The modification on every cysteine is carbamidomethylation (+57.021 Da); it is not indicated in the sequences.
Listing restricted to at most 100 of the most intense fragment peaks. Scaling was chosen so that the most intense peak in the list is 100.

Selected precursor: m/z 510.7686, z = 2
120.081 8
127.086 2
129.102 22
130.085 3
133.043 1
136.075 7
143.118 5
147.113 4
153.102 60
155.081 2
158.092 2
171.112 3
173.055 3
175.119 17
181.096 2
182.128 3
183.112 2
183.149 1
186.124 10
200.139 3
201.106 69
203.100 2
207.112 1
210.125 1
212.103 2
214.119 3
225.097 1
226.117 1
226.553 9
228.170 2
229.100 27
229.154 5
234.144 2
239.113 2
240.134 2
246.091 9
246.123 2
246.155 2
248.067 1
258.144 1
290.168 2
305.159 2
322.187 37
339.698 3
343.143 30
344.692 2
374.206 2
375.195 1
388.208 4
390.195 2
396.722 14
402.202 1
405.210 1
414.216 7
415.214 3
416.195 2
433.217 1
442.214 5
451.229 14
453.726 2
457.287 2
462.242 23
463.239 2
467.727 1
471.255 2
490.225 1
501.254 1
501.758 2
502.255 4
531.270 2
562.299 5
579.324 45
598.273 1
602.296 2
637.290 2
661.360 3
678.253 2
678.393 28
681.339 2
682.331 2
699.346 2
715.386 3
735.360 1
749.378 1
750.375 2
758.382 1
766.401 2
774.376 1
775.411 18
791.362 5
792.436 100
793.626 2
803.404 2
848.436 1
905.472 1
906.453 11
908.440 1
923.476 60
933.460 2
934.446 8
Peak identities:
175.119 y(1) +R
322.187 y(2) +F
451.229 y(3) +E
579.324 y(4) +K
290.168 y(4)++
678.393 y(5) +V
339.698 y(5)++
792.436 y(6) +N
396.722 y(6)++
923.476 y(7) +M
462.242 y(7)++
229.100 b(2) +PM
343.143 b(3) +N
442.214 b(4) +V
699.346 b(6) +KE
158.092 y(1)-NH3
305.159 y(2)-NH3
433.217 y(3)-H2O
562.299 y(4)-NH3
661.360 y(5)-NH3
775.411 y(6)-NH3
388.208 y(6)-NH3++
905.472 y(7)-H2O
906.453 y(7)-NH3
453.726 y(7)-NH3++
681.339 b(6)-H2O
201.106 a(2)
414.216 a(4)
501.758 parent-H2O++
502.255 parent-NH3++
186.124 int NV-CO
214.119 int NV
228.170 int VK
240.134 int KE-H2O
246.091 int MN
258.144 int KE
405.210 int KEF
471.255 int NVKE
120.081 immonium F
Candidate: PMNVKEFR
Probability: 0.99
Mods: none
Chemical formula: C45H73N13O12S
Monoisotopic mass: 1019.5222 Da
Explained intensity: 72%
Species: Fervidobacterium pennivorans
Measured neutral mass: 1019.523 Da
Peptide ends: one end was not made by the enzyme

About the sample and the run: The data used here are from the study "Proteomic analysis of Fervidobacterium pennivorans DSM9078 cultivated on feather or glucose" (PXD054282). The sample was taken from Fervidobacterium pennivorans DSM 9078. The study asks which enzymes the thermophilic anaerobe Fervidobacterium pennivorans DSM 9078 uses to degrade chicken feather keratin. Cells were grown with feather or glucose as the sole carbon source, and both the cellular proteome and the exoproteome were analysed by label-free shotgun proteomics. The sample: strain: DSM 9078; genome: CP003260. The proteins were cleaved with trypsin. Acquisition instrument: Orbitrap Exploris 480.